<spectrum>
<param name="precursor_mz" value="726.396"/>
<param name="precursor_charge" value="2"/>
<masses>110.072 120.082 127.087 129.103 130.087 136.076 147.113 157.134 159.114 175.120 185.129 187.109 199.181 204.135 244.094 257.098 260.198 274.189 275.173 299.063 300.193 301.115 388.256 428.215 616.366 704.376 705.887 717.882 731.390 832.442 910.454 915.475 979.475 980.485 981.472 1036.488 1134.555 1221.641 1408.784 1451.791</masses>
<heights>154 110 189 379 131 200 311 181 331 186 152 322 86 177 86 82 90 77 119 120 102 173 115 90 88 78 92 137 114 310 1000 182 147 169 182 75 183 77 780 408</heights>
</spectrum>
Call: ADNLEHK[+43.0058]VELLK
Chance of being right: 30%
Next best: HVGGDELDKLLAGK 25%
The fragments do not clearly separate these candidates.
Measured neutral mass: 1450.777 Da
Ions assigned (best match): y1 147.11 | y2 260.20 | b3 301.12 | y1-H2O 129.10 | y1-NH3 130.09 | prec-NH3++ 717.88 | prec 1451.79 | imm(H) 110.07

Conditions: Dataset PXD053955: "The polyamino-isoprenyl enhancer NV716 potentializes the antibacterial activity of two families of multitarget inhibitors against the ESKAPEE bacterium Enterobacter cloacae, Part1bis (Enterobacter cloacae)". The sample was obtained from Enterobacter cloacae. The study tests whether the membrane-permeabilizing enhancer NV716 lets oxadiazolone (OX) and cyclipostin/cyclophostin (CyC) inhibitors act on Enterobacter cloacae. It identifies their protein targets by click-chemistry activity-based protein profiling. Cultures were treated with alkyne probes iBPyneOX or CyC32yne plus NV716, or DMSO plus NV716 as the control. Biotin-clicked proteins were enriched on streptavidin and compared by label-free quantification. Protein digestion was performed with trypsin. Run on Q Exactive Plus. The peak lists were processed by MaxQuant, which moves fragments of known charge to their 1+ m/z.